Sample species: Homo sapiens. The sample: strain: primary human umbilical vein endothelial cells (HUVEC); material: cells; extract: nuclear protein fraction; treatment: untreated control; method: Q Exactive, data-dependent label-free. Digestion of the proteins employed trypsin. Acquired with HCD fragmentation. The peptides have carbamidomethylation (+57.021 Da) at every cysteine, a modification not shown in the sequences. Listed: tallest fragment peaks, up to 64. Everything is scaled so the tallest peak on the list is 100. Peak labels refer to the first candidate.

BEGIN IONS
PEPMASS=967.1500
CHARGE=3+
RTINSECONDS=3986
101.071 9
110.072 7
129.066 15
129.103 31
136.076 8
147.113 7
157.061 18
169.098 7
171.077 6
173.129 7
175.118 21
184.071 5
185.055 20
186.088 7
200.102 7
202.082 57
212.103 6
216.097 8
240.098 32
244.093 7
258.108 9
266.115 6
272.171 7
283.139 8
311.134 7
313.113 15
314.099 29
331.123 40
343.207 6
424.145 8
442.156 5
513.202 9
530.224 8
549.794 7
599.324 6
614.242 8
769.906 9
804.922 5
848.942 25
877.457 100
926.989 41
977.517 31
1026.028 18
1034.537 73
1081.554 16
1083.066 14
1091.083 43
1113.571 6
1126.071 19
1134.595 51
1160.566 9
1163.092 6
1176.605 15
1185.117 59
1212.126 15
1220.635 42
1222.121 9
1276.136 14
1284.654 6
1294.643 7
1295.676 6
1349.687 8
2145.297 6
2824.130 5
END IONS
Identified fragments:
  175.118 y1 +R
  272.171 y2 +P
  343.207 y3 +A
  549.794 y12²⁺
  599.324 y13²⁺ +V
  769.906 y18²⁺
  848.942 y20²⁺ +GT
  877.457 y21²⁺ +G
  926.989 y22²⁺ +V
  977.517 y23²⁺ +T
  1034.537 y24²⁺ +N
  1091.083 y25²⁺ +L
  1134.595 y26²⁺ +S
  1185.117 y27²⁺ +T
  1220.635 y28²⁺ +A
  1284.654 y29²⁺ +Q
  202.082 b2 +SN
  331.123 b3 +E
  530.224 b5 +QA
  1081.554 y12-NH3
  1294.643 y15-NH3
  1026.028 y24-NH3²⁺
  1126.071 y26-NH3²⁺
  1176.605 y27-NH3²⁺
  1212.126 y28-NH3²⁺
  1276.136 y29-NH3²⁺
  184.071 b2-H2O
  185.055 b2-NH3
  313.113 b3-H2O
  314.099 b3-NH3
  442.156 b4-NH3
  513.202 b5-NH3
  614.242 b6-NH3
  169.098 internal-AP
  200.102 internal-QA
  216.097 internal-NT
  240.098 internal-EQ-H2O
  244.093 internal-NE
  258.108 internal-EQ
  101.071 imm Q
Ranked matches: {"SNEQATSLNTVGGTGGIGGVGGTGGVGNRAPR picked at isotope +1": "70%", "SNEQ(deam)ATSLNTVGGTGGIGGVGGTGGVGNRAPR": "20%"}
A deamidated peptide is hard to tell from a heavier isotope of the unmodified one.
Taxon: Homo sapiens